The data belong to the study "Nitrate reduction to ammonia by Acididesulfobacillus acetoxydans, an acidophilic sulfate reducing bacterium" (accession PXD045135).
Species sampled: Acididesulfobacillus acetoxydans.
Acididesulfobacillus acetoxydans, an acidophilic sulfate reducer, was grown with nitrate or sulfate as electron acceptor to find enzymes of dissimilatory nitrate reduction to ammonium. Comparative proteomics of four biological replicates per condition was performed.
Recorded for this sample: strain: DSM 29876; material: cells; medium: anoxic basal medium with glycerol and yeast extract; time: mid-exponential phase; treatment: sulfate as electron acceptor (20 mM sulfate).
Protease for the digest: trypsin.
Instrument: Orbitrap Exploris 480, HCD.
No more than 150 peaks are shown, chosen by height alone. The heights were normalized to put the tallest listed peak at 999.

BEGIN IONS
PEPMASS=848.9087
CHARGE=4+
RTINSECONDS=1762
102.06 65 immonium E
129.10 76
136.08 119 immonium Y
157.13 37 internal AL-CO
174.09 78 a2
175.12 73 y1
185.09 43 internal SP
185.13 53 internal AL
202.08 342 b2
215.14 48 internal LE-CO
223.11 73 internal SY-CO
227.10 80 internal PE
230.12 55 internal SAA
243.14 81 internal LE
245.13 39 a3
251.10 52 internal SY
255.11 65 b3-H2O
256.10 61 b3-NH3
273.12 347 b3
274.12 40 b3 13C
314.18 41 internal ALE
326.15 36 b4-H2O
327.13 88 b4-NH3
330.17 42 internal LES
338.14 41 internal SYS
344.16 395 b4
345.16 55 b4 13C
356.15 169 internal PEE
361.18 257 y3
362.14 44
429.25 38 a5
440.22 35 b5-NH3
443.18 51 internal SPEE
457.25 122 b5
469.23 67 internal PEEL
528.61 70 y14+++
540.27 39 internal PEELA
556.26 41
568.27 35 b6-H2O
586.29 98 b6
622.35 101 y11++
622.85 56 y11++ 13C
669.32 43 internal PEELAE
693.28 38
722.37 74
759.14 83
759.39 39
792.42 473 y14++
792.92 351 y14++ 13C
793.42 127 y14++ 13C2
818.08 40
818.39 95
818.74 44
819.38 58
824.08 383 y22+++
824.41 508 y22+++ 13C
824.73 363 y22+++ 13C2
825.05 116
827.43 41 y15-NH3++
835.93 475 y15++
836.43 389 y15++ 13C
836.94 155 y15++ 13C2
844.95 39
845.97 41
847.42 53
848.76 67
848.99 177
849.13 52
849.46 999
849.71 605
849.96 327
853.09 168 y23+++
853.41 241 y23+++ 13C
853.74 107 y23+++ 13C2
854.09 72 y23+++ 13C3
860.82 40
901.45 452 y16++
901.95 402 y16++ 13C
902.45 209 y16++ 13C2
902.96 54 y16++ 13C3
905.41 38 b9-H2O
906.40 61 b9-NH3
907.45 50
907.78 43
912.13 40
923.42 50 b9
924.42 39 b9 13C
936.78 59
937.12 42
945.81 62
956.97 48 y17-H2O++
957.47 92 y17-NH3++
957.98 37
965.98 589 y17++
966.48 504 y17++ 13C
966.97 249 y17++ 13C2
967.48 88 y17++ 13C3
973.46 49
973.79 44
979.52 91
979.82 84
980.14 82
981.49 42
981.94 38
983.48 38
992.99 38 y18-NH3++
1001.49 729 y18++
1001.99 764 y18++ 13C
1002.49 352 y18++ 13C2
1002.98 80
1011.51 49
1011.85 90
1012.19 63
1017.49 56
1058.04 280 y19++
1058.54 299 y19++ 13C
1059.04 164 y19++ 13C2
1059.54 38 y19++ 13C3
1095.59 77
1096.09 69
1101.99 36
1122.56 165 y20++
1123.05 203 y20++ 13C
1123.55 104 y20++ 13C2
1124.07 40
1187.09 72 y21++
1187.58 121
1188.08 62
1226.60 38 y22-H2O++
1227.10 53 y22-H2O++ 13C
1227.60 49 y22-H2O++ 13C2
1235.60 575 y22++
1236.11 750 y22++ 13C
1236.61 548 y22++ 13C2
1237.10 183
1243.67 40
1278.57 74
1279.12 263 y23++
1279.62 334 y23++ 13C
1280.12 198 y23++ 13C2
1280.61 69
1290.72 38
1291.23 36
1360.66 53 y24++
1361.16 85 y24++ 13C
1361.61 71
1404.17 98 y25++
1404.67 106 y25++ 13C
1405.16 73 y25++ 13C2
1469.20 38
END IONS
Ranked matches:
1. NSAALESYSPEELAEMSPQDAERLGIKDGER | 99%
Mods: none; Calculated mass: 3391.5838 Da; Bond coverage: 19 of 30; From protein: Formate dehydrogenase (DEACI_0613, A0A8S0WMR2); Location: 442-472; Neutral mass: 3391.606 Da; Order not fixed by the main ion series: N1-S2, P18-D20, A21-D28, G29-E30